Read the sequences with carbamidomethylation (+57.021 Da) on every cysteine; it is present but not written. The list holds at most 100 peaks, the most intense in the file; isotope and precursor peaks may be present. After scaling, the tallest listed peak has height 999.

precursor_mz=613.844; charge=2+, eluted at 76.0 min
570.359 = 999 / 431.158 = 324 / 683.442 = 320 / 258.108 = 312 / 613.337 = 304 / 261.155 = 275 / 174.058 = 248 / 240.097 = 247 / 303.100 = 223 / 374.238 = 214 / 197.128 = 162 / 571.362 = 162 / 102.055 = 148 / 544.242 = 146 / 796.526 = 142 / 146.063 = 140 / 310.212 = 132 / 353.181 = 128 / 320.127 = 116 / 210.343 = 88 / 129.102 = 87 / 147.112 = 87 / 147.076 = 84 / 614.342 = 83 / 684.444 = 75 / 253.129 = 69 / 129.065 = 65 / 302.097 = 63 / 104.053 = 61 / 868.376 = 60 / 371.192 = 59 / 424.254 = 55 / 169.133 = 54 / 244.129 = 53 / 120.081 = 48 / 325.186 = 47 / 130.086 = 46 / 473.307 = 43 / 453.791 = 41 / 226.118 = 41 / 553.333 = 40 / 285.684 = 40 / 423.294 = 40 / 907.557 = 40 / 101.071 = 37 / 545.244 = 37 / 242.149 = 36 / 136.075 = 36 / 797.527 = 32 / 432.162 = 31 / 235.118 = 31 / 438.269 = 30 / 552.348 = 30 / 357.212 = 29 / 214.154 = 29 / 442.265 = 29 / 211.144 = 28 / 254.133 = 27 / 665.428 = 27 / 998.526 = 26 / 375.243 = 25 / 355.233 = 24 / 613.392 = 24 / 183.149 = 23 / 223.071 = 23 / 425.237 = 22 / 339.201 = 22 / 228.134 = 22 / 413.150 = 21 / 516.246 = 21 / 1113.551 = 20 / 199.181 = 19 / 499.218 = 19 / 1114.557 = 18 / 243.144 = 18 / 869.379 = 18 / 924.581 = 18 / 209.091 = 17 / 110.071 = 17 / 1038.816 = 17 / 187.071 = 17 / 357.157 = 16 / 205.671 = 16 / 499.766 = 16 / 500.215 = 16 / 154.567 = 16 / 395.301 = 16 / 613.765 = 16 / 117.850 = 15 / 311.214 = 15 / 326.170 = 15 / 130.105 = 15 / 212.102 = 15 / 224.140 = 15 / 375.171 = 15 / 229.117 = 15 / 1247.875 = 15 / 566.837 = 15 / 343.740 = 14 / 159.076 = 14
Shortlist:
- (ac)-MEQLIPVINK | almost certain
PTMs: acetylation on the N-terminus
Formula: C55H95N13O16S
Calculated mass: 1225.6740 Da
Intensity explained: 75%
Bond coverage: 9 of 9
Ions assigned: 101.071: Q immonium, 102.055: E immonium, 104.053: M immonium, 129.102: y1-H2O, 130.086: y1-NH3, 130.105: y1-H2O M+1, 146.063: a1, 147.112: y1, 169.133: PV-CO internal, 174.058: b1, 183.149: IP-CO internal, 197.128: PV internal, 211.144: IP internal, 214.154: QL-CO internal, 228.134: IN internal, 240.097: EQ-H2O internal, 242.149: QL internal, 243.144: y2-H2O, 244.129: y2-NH3, 258.108: EQ internal, 261.155: y2, 285.684: y5 2+, 303.100: b2, 310.212: IPV internal, 311.214: IPV internal M+1, 353.181: EQL-H2O internal, 355.233: QLI internal, 357.212: y3-NH3, 371.192: EQL internal, 374.238: y3, 375.243: y3 M+1, 413.150: b3-H2O, 423.294: LIPV internal, 424.254: PVIN internal, 431.158: b3, 432.162: b3 M+1, 473.307: y4, 516.246: a4, 544.242: b4, 545.244: b4 M+1, 553.333: y5-NH3, 570.359: y5, 571.362: y5 M+1, 683.442: y6, 684.444: y6 M+1, 796.526: y7, 797.527: y7 M+1, 907.557: y8-NH3, 924.581: y8

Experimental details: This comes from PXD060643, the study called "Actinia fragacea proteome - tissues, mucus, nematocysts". The sample analysed here came from Actinia fragacea. Recorded for this sample: material: nematocysts; extract: SDT buffer protein extract, trypsin digest. The protease here was trypsin. Instrument = Q Exactive HF.